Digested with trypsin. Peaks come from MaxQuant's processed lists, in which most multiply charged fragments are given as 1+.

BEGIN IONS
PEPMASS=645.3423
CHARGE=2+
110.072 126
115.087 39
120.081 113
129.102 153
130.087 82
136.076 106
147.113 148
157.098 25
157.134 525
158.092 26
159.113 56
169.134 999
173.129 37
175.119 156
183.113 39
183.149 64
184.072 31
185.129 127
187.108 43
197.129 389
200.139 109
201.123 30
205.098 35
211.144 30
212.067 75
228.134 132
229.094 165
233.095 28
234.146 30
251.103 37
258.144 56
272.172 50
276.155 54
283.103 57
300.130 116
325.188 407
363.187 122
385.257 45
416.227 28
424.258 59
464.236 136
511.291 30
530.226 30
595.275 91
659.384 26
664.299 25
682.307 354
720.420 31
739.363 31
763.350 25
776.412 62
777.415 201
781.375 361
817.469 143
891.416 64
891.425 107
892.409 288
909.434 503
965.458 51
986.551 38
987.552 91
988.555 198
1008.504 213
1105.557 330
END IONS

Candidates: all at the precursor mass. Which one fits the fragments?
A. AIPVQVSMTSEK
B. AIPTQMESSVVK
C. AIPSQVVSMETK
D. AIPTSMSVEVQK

A (AIPVQVSMTSEK).

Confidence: high, 99%
Peaks accounted for:
* 169.134 = internal-PV-CO
* 157.134 = a2
* 909.434 = y8
* 325.188 = internal-PVQ
* 197.129 = internal-PV
* 781.375 = y7
* 682.307 = y6
* 1105.557 = y10
* 892.409 = y8-NH3
* 1008.504 = y9
* 129.102 = y1-H2O
* 147.113 = y1
* 464.236 = y4
* 228.134 = internal-VQ
* 185.129 = b2
* 363.187 = y3
* 200.139 = internal-VQ-CO
* 891.425 = y8-H2O
* 595.275 = y5
* 130.087 = y1-NH3
* 183.149 = internal-IP-CO
* 424.258 = internal-PVQV
* 159.113 = internal-VS-CO
* 258.144 = y2-H2O
* 276.155 = y2
* 187.108 = internal-VS
* 205.098 = internal-MT-CO
* 511.291 = internal-PVQVS
* 211.144 = internal-IP
* 233.095 = internal-MT
* 664.299 = y6-H2O